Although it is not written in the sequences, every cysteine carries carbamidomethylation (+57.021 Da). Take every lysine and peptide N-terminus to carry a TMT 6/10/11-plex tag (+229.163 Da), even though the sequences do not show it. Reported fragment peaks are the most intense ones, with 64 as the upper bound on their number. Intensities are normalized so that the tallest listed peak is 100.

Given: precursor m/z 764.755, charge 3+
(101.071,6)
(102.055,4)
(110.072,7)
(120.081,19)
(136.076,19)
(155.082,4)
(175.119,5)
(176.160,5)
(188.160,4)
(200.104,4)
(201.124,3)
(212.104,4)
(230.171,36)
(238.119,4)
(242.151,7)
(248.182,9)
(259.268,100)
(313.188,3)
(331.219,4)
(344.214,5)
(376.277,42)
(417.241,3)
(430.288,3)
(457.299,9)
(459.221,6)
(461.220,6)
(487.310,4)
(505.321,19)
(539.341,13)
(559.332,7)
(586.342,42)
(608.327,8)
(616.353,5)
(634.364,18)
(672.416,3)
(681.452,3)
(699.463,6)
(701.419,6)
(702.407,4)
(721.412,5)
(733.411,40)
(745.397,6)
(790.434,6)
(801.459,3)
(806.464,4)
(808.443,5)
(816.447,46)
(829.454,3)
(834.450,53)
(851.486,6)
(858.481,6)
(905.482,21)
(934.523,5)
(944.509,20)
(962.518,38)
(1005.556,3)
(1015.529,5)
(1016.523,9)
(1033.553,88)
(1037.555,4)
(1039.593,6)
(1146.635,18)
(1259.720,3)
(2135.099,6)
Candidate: NLEFTQAILQAAEEEK (high)
Modified residues: only the fixed ones
Elemental formula: C96[13C]8H168N22[15N]2O33
Calculated monoisotopic mass: 2291.2415 Da
Explained intensity: 60%
Backbone bonds with an ion: 12 of 15
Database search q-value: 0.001
Protein match: Probable fructose-bisphosphate aldolase (fbaA, P13243)
Protein positions: 27-42
Organism: Bacillus subtilis
Cleavage: one end was not made by the enzyme
Residues whose order the peaks leave open: T5-Q6, A11-E13
Annotation:
- 1033.553: b7
- 816.447: b5-H2O
- 586.342: b3
- 376.277: y1
- 733.411: b4
- 962.518: b6
- 230.171: intact tag
- 905.482: y6
- 944.509: b6-H2O
- 505.321: y2
- 120.081: immonium F
- 1146.635: b8
- 634.364: y3
- 1016.523: b7-NH3
- 457.299: b2
- 242.151: int LQ
- 745.397: y4-H2O
- 101.071: immonium Q
- 934.523: a6
- 616.353: y3-H2O
- 344.214: b1
- 487.310: y2-H2O
- 102.055: immonium E
- 200.104: int QA
- 1005.556: a7
- 1259.720: b9
- 313.188: int QAI

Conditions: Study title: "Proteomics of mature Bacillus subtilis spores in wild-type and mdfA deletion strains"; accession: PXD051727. Sample organism: Bacillus subtilis PY79. Conditions of this sample: strain: PY79; material: mature spores; extract: high pH reversed-phase peptide fraction; fraction: 4. Cleavage enzyme: trypsin. Data were collected on Orbitrap Fusion.